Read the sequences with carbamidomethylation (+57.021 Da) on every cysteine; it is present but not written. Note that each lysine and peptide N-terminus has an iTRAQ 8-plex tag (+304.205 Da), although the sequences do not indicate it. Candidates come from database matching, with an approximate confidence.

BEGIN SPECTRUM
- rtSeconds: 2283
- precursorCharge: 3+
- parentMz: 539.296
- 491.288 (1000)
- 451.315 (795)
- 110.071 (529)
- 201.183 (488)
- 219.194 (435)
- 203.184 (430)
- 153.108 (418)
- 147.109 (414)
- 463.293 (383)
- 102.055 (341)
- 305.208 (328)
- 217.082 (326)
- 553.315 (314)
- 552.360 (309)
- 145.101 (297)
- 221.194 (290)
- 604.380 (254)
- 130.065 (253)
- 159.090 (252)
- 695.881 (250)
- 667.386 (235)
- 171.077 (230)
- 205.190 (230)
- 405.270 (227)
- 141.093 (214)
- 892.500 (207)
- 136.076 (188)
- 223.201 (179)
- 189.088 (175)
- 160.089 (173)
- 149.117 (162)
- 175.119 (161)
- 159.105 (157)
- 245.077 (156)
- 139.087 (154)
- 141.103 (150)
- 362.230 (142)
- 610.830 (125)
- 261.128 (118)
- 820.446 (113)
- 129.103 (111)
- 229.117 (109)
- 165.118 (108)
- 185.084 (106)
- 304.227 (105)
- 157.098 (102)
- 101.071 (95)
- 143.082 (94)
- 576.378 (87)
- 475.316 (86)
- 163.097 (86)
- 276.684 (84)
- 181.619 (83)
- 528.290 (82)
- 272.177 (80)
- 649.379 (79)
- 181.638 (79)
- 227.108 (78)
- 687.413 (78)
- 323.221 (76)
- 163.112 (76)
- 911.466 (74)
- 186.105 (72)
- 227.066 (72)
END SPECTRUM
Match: WLTDEDTK (99%)
Mods: only the fixed ones | Molecular formula: C58[13C]14H114N16[15N]2O23 | Calculated monoisotopic mass: 1614.8715 Da | Explained intensity: 32% | Bond coverage: 7 of 7 | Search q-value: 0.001 | Protein match: Endoplasmic reticulum lectin (OS9, A0A8C2XWQ2) | Protein positions: 658-665 | Organism: Capra hircus | Residues the ladder does not order: none
Annotated peaks:
102.055,imm E
159.090,imm W
276.684,y2²⁺
305.208,intact tag
451.315,y1
463.293,a1
491.288,b1
552.360,y2
576.378,a2
604.380,b2
649.379,y3-H2O
667.386,y3
687.413,b3-H2O
820.446,b4
911.466,y5

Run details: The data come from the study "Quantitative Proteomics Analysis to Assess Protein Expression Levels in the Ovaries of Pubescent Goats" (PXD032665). Species of origin: Capra hircus. The digesting enzyme was trypsin. Instrument of acquisition: Q Exactive HF.